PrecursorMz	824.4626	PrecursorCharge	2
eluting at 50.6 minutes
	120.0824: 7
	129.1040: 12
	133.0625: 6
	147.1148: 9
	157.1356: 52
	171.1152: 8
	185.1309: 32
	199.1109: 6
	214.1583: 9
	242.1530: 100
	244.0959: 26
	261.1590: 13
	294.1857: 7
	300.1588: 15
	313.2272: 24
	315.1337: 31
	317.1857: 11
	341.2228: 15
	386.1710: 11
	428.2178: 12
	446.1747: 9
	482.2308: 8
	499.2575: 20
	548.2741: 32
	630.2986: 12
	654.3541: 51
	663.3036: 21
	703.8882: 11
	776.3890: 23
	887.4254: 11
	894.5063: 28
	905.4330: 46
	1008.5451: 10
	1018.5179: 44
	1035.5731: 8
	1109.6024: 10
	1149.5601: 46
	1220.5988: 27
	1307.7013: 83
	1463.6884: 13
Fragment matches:
120.0824 → Imm-F
129.1040 → y1-H2O+
147.1148 → y1+
214.1583 → a3+
242.1530 → b3+
294.1857 → y2+
300.1588 → internal PTT
313.2272 → a4+
341.2228 → b4+
654.3541 → y12++
703.8882 → y13++
894.5063 → y8+
1008.5451 → y9+
1109.6024 → y10+
1307.7013 → y12+
Likeliest peptide: AGIVPTTNPTSTTIFK (prob. 90%)
Elemental formula: C74H122N18O24
Matched intensity: 43%
Bond coverage: 7 of 15
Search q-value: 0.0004
From protein: Aldehyde-alcohol dehydrogenase (adhE, A0AB35G039)
Species: Leuconostoc gelidum
Neutral mass: 1646.911 Da
Cleavage: one end was not made by the enzyme

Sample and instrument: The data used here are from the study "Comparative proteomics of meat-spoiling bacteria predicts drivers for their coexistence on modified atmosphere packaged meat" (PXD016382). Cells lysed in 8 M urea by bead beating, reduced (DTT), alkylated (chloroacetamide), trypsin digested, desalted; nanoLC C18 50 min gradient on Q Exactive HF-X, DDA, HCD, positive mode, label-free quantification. Experimental condition: material: bacterial cells; medium: meat simulation medium; time: exponential growth phase. The protease used was trypsin. The spectra come from Q Exactive HF-X, and fragmentation was by HCD.